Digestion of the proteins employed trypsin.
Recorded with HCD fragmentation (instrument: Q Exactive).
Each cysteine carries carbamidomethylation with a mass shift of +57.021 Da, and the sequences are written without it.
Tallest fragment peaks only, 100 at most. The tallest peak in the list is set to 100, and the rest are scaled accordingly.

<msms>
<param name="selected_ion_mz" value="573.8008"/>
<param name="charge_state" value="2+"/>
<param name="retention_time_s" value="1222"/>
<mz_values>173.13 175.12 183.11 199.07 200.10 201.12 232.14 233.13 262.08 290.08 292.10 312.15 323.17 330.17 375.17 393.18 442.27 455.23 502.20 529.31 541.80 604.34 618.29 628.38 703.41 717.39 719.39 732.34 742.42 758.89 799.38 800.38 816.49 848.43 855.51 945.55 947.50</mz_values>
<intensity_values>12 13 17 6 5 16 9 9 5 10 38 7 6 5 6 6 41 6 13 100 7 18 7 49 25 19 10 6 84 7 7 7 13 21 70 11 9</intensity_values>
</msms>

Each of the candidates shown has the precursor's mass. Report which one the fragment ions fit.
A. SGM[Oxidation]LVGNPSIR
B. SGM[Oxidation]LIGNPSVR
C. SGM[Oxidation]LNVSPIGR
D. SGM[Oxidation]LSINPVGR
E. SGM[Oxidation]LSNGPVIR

The answer is SGM[Oxidation]LNVSPIGR, option C.

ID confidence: very high, 99%
Fragment assignments: 529.31 y5 | 742.42 y7 | 855.51 y8 | 628.38 y6 | 442.27 y4 | 292.10 b3 | 502.20 b5-NH3 | 175.12 y1 | 232.14 y2 | 541.80 prec-CH4SO++ | 618.29 b6 | 375.17 int M[Oxidation]LN | 455.23 b5-CH4SO